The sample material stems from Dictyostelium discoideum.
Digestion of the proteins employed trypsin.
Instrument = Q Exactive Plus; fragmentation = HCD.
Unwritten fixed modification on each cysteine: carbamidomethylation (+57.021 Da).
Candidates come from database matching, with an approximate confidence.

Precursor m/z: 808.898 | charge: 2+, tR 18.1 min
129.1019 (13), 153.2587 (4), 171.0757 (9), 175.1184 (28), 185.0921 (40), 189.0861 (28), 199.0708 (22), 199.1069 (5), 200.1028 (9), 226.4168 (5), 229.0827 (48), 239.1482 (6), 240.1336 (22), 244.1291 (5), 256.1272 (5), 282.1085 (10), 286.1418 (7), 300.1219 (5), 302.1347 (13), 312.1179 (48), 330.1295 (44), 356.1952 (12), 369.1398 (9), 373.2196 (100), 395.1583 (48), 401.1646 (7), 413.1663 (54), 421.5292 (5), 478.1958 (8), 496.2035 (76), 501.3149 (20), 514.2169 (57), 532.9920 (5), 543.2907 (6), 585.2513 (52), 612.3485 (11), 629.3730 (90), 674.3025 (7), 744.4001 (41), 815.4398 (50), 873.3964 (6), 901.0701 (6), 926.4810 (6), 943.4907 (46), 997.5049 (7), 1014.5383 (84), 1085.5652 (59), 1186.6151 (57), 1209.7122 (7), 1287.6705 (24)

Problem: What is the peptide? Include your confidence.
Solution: [Acetyl]-ADTTTAAQADQKPTR (confidence 99%)

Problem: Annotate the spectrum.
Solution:
  175.12 y1
  199.11 int(PT)
  200.10 int(AQ)
  229.08 b2
  244.13 int(TAA)
  302.13 a3
  312.12 b3-H2O
  330.13 b3
  356.20 y3-NH3
  373.22 y3
  413.17 b4-H2O
  501.31 y4
  514.22 b5-H2O
  543.29 y10++
  585.25 b6-H2O
  612.35 y5-NH3
  629.37 y5
  674.30 b7
  744.40 y6
  815.44 y7
  873.40 b9
  926.48 y8-NH3
  943.49 y8
  997.50 y9-NH3
  1014.54 y9
  1085.57 y10
  1186.62 y11
  1287.67 y12